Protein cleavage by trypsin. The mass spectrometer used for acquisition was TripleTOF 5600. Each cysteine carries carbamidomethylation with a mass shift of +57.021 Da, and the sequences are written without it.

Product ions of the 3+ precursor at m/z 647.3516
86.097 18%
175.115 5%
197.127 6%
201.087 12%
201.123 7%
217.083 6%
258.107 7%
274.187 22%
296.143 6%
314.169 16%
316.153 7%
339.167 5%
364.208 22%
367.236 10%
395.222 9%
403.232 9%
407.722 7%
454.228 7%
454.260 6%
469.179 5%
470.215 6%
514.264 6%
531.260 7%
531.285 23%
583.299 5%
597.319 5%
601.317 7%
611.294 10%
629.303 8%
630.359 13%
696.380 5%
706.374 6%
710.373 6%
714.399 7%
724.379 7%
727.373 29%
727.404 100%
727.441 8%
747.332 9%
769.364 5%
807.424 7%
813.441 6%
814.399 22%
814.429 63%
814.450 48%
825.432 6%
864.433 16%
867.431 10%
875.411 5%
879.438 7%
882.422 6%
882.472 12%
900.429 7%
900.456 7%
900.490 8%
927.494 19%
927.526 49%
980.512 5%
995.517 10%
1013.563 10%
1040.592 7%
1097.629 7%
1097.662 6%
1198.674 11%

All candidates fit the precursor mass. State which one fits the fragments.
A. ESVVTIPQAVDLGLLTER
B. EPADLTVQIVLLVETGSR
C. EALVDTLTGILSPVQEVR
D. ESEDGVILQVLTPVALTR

Final answer: C, EALVDTLTGILSPVQEVR. Ion matches (b and y): 2 for A, 0 for B, 17 for C and 2 for D.

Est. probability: 99%
Fragment assignments:
* 86.097 = imm(L/I)
* 197.127 = int. PV
* 201.087 = b2
* 201.123 = int. LS
* 217.083 = int. DT
* 258.107 = int. QE
* 274.187 = y2
* 314.169 = b3
* 364.208 = y6^2+
* 395.222 = b4-H2O
* 403.232 = y3
* 407.722 = y7^2+
* 454.228 = int. PVQE
* 514.264 = y4-NH3
* 531.285 = y4
* 601.317 = a6
* 611.294 = b6-H2O
* 629.303 = b6
* 630.359 = y5
* 710.373 = y6-NH3
* 724.379 = b7-H2O
* 727.404 = y6
* 814.450 = y7
* 825.432 = b8-H2O
* 882.472 = b9-H2O
* 900.456 = b9
* 927.526 = y8
* 1013.563 = b10
* 1040.592 = y9
* 1097.629 = y10
* 1198.674 = y11